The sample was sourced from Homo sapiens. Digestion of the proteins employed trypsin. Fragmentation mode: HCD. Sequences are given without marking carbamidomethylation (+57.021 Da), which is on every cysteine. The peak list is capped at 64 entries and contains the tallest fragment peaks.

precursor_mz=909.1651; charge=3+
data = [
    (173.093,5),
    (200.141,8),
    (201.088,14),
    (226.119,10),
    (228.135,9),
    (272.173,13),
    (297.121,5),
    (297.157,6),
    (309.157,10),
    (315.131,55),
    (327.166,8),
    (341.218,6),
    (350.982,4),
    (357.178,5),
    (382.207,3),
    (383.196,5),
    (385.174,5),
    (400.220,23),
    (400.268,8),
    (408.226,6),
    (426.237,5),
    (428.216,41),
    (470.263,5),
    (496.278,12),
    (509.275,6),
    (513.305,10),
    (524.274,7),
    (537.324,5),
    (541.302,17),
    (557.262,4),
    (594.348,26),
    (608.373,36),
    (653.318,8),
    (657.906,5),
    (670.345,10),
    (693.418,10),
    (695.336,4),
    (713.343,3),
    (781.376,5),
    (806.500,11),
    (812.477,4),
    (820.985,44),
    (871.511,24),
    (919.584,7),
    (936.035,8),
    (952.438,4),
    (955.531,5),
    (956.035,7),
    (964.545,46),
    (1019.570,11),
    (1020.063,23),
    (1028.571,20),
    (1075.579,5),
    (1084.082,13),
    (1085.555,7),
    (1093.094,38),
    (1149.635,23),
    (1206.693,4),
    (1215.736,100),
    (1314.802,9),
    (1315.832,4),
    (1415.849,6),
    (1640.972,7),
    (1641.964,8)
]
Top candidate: AENLLEQGETPQTVPAQILVGHKPR
How sure: 99%
Chemical formula: C119H197N35O38
Monoisotopic mass: 2724.4559 Da
Error: +6.5 ppm
Matched intensity: 92%
Protein: Protein tyrosine phosphatase domain-containing protein 1 (PTPDC1, A2A3K4)
Residues: 401-425
Protein's organism: Homo sapiens
Stretches of unproven order: A1-E2, P11-Q12, P15-Q17, P24-R25
Peaks accounted for:
  272.173 y2 +PR
  400.268 y3 +K
  537.324 y4 +H
  594.348 y5 +G
  693.418 y6 +V
  806.500 y7 +L
  919.584 y8 +I
  1215.736 y11 +PAQ
  608.373 y11²⁺
  1314.802 y12 +V
  657.906 y12²⁺
  1415.849 y13 +T
  1640.972 y15 +PQ
  820.985 y15²⁺
  871.511 y16²⁺ +T
  936.035 y17²⁺ +E
  964.545 y18²⁺ +G
  1028.571 y19²⁺ +Q
  1093.094 y20²⁺ +E
  1149.635 y21²⁺ +L
  201.088 b2 +AE
  315.131 b3 +N
  428.216 b4 +L
  541.302 b5 +L
  670.345 b6 +E
  812.477 y15-NH3²⁺
  955.531 y18-H2O²⁺
  956.035 y18-NH3²⁺
  1019.570 y19-H2O²⁺
  1020.063 y19-NH3²⁺
  1084.082 y20-H2O²⁺
  297.121 b3-H2O
  524.274 b5-NH3
  653.318 b6-NH3
  781.376 b7-NH3
  173.093 a2
  400.220 a4
  513.305 a5
  200.141 int(NL-CO)
  226.119 int(PQ)
  228.135 int(NL)
  297.157 int(PAQ)
  309.157 int(TPQ-H2O)
  327.166 int(TPQ)
  341.218 int(NLL)
  357.178 int(ENL)
  385.174 int(GETP)
  426.237 int(PQTV)
  470.263 int(ENLL)
  1641.964 y15 M+1